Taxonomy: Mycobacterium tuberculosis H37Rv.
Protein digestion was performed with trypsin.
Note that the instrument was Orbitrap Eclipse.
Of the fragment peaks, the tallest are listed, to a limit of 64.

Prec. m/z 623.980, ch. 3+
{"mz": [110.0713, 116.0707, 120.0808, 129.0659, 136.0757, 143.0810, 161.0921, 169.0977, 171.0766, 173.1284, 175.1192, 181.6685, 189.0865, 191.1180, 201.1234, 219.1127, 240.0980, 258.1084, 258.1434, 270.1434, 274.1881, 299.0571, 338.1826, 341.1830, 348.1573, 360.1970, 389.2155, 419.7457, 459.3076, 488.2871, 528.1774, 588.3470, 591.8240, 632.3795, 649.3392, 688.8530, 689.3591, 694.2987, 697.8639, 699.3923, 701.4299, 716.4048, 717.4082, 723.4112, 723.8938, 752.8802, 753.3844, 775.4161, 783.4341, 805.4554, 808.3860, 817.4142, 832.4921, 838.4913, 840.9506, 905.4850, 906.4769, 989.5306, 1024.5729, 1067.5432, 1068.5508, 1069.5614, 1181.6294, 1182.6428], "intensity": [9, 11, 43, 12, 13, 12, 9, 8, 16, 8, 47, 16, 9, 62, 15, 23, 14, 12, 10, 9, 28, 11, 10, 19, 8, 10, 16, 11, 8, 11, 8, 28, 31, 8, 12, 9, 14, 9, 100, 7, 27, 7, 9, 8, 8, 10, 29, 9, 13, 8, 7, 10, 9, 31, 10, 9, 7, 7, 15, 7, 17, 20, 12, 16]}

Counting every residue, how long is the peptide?
16 amino acid residues.

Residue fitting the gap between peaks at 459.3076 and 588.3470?
It works out to 129.0394, which fits glutamate (E) (residue mass 129.0426).

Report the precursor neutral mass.
Subtract 1.00728 from the m/z and multiply the result by 3: 1868.918 Da.

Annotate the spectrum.
110.07 immonium H
120.08 immonium F
175.12 y1
191.12 a2
219.11 b2
240.10 int. EQ-H2O
258.11 int. EQ
348.16 b3
419.75 y7 2+
459.31 y4
588.35 y5
591.82 y10 2+
649.34 y11 2+
688.85 y12-H2O 2+
689.36 y12-NH3 2+
694.30 int. PDGTWH
697.86 y12 2+
701.43 y6
752.88 y13-H2O 2+
753.38 y13-NH3 2+
817.41 y14-H2O 2+
838.49 y7
1024.57 y8
1182.64 y10

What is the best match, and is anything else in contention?
1. AFEQPDGTWHIEGVKR (prob. 99%)

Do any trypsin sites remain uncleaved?
1 skipped, after K15.

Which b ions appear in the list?
b2 and b3.

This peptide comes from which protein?
Broad-specificity linear acyl-CoA dehydrogenase FadE5 (fadE15, O53158), residues 180 to 195.